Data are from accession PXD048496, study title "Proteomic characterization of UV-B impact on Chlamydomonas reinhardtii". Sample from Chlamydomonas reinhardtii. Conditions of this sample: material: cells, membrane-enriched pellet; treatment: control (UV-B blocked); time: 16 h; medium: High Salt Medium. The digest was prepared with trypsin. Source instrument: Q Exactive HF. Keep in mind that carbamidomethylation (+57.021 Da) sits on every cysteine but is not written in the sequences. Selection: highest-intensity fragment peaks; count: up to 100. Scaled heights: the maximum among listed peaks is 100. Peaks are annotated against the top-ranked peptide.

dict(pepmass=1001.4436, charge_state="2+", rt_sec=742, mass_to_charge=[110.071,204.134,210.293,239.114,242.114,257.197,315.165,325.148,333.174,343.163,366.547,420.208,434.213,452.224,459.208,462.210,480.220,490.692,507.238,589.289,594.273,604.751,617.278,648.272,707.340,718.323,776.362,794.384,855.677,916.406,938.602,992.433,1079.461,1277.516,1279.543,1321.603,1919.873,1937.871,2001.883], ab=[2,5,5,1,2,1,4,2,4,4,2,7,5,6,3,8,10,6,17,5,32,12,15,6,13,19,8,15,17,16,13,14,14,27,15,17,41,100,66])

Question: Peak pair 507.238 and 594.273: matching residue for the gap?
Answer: The spacing comes out at 87.035. That corresponds to serine (S), residue mass 87.032.

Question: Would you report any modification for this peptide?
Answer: Yes: acetylation on the N-terminus and oxidation on M7.

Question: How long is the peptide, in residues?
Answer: It contains 18 residues.

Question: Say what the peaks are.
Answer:
204.13 y2
333.17 y3
420.21 y4
507.24 y5
594.27 y6
794.38 y8
242.11 b2
343.16 b3
480.22 b4
617.28 b5
718.32 b6
1079.46 b9
604.75 b10++
648.27 b11++
1321.60 y13-CH4SO
325.15 b3-H2O
462.21 b4-H2O
1277.52 b11-H2O
315.17 a3
452.22 a4
992.43 precursor-H2O++
2001.88 precursor
110.07 Imm-H

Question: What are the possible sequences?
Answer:
* [+42.0106]-AQTHHTM[+15.9949]DVESLSSSEGK, 0.99

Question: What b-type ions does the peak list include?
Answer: b2, b3, b4, b5, b6, b9, b10 and b11.